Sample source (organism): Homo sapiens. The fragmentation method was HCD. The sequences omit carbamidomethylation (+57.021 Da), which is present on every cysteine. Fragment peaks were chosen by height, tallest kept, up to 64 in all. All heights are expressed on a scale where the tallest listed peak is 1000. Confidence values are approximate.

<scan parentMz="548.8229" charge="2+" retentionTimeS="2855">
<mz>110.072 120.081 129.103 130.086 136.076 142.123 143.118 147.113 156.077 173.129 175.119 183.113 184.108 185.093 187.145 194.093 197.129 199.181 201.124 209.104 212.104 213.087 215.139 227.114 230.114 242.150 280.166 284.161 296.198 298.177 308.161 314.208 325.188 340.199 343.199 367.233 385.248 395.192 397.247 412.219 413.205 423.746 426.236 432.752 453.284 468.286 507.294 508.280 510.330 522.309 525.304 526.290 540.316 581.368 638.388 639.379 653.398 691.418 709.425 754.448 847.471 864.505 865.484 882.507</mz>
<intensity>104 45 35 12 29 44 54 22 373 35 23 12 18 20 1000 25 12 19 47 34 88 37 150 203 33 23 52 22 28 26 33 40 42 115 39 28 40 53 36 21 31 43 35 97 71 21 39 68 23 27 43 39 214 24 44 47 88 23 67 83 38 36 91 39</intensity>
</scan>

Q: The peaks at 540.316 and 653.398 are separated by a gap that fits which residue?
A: Gap of 113.082 observed, consistent with residue mass 113.084 for leucine or isoleucine (L/I).

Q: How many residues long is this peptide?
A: Its length is 10 residues.

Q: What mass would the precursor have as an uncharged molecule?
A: Neutral mass = 2 × (m/z − 1.00728) = 1095.631 Da.

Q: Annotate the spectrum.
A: 156.077 (y1 +H), 227.114 (y2 +A), 340.199 (y3 +L), 453.284 (y4 +L), 540.316 (y5 +S), 653.398 (y6 +I), 754.448 (y7 +T), 882.507 (y8 +Q), 215.139 (b2 +TI), 343.199 (b3 +Q), 209.104 (y2-H2O), 522.309 (y5-H2O), 865.484 (y8-NH3), 432.752 (y8-H2O++), 197.129 (b2-H2O), 325.188 (b3-H2O), 426.236 (b4-H2O), 187.145 (a2), 173.129 (int(IS-CO)), 183.113 (int(IS-H2O)), 201.124 (int(IS)), 212.104 (int(QT-H2O)), 230.114 (int(QT)), 242.150 (int(IQ)), 296.198 (int(ISL-H2O)), 314.208 (int(ISL)), 385.248 (int(SLLA)), 110.072 (immonium H)

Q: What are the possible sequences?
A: TIQTISLLAH (near certain)

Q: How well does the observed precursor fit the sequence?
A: m/z calculated: 548.8217. Resulting error: +2.2 ppm.

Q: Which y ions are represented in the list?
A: y1, y2, y3, y4, y5, y6, y7 and y8.